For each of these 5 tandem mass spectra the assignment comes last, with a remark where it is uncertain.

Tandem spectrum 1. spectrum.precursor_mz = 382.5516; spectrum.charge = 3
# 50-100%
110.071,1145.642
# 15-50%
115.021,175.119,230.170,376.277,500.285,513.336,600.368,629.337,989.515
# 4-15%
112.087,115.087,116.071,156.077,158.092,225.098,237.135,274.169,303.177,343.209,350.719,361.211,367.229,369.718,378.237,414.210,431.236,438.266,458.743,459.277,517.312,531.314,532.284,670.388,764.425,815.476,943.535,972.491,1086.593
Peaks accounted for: 112.09 = imm(R-NH3), 158.09 = y1-NH3, 175.12 = y1, 230.17 = tag ion, 303.18 = y2, 361.21 = b1, 414.21 = y3-NH3, 431.24 = y3, 500.29 = b2-NH3, 517.31 = b2, 532.28 = y4, 629.34 = y5, 1145.64 = p
ID: [TMT6plex]-MRPTQQR - almost certain
Calculated mass: 1144.6338 Da; Share of listed intensity explained: 44%; Bond coverage: 6 of 6; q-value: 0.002; Precursor neutral mass: 1144.633 Da

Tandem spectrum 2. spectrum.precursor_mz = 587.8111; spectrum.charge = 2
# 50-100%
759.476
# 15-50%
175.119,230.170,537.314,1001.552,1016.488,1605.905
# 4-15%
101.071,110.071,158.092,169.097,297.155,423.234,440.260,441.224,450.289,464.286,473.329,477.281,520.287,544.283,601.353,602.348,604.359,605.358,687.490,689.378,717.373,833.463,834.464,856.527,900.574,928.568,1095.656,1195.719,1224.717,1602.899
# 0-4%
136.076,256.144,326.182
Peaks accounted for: 101.07 = imm(Q), 158.09 = y1-NH3, 175.12 = y1, 230.17 = tag ion, 441.22 = y3-NH3, 689.38 = a5, 717.37 = b5
ID: [TMT6plex]-SSQGQPWR - more likely than not
Precursor neutral mass: 1173.608 Da

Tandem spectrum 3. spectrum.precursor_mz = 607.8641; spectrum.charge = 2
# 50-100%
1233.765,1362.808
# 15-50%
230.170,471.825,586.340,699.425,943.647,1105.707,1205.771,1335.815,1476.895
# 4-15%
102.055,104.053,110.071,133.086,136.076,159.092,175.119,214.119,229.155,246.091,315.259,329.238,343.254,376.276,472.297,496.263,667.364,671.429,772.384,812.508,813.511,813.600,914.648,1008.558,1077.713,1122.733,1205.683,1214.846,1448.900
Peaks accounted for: nothing assigned
ID: unassigned
Precursor neutral mass: 1213.714 Da

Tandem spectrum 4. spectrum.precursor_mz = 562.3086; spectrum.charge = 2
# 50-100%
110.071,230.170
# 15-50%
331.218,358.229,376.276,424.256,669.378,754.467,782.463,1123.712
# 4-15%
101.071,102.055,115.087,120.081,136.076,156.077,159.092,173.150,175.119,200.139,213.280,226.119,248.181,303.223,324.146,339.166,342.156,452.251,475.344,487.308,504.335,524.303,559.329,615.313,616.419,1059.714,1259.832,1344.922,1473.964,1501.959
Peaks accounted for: 110.07 = imm(H), 159.09 = imm(W), 230.17 = tag ion, 303.22 = a1, 324.15 = y2-H2O, 331.22 = b1, 339.17 = internal PPSG, 342.16 = y2, 452.25 = internal PPSGL, 669.38 = b5, 754.47 = a6, 782.46 = b6
ID: [TMT6plex]-TPPSGLHW - less likely
Precursor neutral mass: 1122.603 Da

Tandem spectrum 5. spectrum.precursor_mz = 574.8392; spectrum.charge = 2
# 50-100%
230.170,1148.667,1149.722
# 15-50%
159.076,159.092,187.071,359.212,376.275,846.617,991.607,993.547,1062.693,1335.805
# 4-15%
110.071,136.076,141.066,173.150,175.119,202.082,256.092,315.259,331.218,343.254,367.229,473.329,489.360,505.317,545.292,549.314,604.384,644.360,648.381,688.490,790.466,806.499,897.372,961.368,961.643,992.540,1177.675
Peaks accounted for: nothing assigned
ID: unknown
Precursor neutral mass: 1147.664 Da

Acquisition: The sample material stems from Homo sapiens. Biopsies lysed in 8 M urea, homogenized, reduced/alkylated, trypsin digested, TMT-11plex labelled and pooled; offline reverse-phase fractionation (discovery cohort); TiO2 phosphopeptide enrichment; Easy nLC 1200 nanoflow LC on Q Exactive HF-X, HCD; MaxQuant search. Enzyme used for proteolysis: trypsin. Recorded on Q Exactive HF-X. Multiply charged fragments may be listed at their singly charged m/z, since the data were charge-deconvoluted.